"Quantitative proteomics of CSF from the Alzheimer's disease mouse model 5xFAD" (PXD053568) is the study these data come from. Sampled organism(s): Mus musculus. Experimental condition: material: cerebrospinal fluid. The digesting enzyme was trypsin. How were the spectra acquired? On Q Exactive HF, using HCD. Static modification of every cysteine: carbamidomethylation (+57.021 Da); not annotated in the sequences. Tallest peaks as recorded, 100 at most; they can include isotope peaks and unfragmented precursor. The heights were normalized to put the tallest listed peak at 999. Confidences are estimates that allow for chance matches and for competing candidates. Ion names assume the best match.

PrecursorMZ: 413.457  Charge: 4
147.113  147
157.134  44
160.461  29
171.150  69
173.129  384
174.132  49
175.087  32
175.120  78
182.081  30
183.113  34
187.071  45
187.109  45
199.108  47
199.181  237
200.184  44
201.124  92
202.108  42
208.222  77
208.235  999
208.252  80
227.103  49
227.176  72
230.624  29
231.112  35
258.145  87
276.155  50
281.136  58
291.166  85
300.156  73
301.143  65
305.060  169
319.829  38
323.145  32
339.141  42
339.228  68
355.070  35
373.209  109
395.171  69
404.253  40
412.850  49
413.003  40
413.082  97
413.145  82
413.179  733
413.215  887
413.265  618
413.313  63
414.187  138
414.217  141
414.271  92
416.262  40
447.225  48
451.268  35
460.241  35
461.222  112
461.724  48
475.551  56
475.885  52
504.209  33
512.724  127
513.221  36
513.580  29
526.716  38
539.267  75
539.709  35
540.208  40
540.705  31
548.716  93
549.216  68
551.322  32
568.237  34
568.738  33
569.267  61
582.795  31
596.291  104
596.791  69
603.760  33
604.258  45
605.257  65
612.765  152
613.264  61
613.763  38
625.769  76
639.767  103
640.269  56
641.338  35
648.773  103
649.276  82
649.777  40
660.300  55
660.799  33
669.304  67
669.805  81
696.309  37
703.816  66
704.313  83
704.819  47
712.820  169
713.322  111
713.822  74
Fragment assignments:
147.113	y1+
276.155	y2+
373.209	y3+
187.109	y3++
460.241	y4+
230.624	y4++
612.765	y11++
669.304	y12++
712.820	y13++
227.176	b2+
258.145	y2-H2O+
504.209	y9-H2O++
568.237	y10-H2O++
603.760	y11-H2O++
604.258	y11-NH3++
660.300	y12-H2O++
703.816	y13-H2O++
704.313	y13-NH3++
199.181	a2+
200.184	a2+ isotope
568.738	y10-H2O++ isotope
613.264	y11++ isotope
613.763	y11++ 2nd isotope
660.799	y12-H2O++ isotope
669.805	y12++ isotope
704.819	y13-NH3++ isotope
713.322	y13++ isotope
713.822	y13++ 2nd isotope
Peptide: ILSLAQEQVGNSPEK + a calcium ion in place of two protons (+37.947 Da) (site open) (probable)